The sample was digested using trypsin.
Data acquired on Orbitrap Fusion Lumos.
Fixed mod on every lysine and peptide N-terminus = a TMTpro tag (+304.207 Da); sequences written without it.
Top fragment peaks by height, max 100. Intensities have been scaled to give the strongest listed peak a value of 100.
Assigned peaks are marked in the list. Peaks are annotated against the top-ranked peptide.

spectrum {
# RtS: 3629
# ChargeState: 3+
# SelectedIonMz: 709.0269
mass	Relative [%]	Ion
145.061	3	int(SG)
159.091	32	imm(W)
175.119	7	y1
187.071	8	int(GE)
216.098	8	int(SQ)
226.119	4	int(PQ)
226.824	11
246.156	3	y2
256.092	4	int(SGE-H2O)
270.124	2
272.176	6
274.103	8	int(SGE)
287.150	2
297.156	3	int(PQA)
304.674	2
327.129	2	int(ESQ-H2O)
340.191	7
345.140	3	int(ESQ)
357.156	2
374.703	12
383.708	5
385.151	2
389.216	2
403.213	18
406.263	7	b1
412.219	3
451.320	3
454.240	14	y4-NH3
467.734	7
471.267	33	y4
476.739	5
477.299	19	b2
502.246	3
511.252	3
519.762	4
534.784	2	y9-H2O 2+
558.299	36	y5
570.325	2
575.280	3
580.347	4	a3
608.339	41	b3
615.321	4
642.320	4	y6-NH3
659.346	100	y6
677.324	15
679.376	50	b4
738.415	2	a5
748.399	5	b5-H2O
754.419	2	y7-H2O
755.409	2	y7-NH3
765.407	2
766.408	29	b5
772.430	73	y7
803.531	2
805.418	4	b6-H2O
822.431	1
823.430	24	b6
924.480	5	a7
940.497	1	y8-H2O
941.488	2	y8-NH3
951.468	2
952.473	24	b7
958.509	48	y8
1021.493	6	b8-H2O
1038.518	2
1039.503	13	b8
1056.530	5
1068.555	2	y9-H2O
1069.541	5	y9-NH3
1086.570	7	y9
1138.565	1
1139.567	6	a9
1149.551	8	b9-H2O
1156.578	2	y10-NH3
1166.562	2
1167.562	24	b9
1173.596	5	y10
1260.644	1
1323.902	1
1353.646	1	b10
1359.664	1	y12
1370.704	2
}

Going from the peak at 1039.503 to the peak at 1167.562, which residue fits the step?
Delta = 128.059; match: glutamine (Q) (residue mass 128.059).

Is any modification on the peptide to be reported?
The answer is no.

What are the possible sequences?
TAMASGESQWITSPQAR 99%

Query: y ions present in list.
y1, y2, y4, y5, y6, y7, y8, y9, y10 and y12.

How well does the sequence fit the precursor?
Error -0.3 ppm vs. calculated m/z 709.0271.

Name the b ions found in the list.
b1, b2, b3, b4, b5, b6, b7, b8, b9 and b10.